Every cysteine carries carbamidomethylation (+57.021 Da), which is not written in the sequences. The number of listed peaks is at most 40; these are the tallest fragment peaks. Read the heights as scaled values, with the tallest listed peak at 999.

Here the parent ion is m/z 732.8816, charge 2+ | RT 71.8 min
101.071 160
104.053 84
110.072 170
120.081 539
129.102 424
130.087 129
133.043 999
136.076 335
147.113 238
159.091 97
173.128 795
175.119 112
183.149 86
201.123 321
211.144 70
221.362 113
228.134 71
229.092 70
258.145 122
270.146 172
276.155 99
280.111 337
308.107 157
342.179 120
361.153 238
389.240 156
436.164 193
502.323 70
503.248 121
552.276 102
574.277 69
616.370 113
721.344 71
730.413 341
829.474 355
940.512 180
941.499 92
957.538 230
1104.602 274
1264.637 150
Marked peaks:
101.071 imm(Q)
120.081 imm(F)
129.102 y1-H2O
130.087 y1-NH3
133.043 imm(C(cam))
147.113 y1
173.128 a2
201.123 b2
228.134 QV internal
229.092 NN internal
258.145 y2-H2O
276.155 y2
280.111 CF-CO internal
308.107 CF internal
342.179 QVN internal
361.153 b3
389.240 y3
436.164 CFQ internal
502.323 y4
616.370 y5
730.413 y6
829.474 y7
940.512 y8-NH3
957.538 y8
1104.602 y9
1264.637 y10
Assignment: SLCFQVNNLLEK (secure, 99%)
PTMs: only the fixed ones | Molecular formula: C64H105N17O20S | Matched intensity: 80% | Backbone bonds with an ion: 10 of 11 | Source protein: COP9 signalosome complex subunit 4 (COPS4, Q9BT78) | Location: 376-387 | Order not shown by the fragments: S1-L2

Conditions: Organism of origin: Homo sapiens. Sample conditions: material: liver tissue; method: LC-MS/MS, Q Exactive HF. Ions fragmented via HCD.